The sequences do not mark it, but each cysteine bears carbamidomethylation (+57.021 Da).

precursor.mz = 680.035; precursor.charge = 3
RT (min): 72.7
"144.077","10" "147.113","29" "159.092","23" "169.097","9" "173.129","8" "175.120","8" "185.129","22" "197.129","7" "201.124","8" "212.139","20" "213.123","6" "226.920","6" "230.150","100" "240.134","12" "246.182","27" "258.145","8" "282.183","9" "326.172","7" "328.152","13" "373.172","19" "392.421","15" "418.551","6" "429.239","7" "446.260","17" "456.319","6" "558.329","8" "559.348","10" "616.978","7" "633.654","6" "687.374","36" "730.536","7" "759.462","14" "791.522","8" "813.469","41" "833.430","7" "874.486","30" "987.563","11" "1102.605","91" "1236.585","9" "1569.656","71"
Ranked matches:
#1 IPALYEICPPAPLDIEVK - fairly confident, 90%
Modified residues: only the fixed ones | Bonds covered: 6 of 17 | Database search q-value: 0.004 | Taxon: Schistosoma mansoni
Peak identities: y1 147.113; y2 246.182; b3 282.183; b5 558.329; b6 687.374; y7 813.469

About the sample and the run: The biological source of the sample is Schistosoma mansoni. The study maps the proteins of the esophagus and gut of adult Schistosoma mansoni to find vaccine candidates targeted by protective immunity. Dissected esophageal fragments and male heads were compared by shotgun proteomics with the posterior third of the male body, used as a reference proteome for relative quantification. Sample details: material: esophageal fragment; time: adult, 45 days after mouse infection. The protein sample was treated with trypsin for digestion.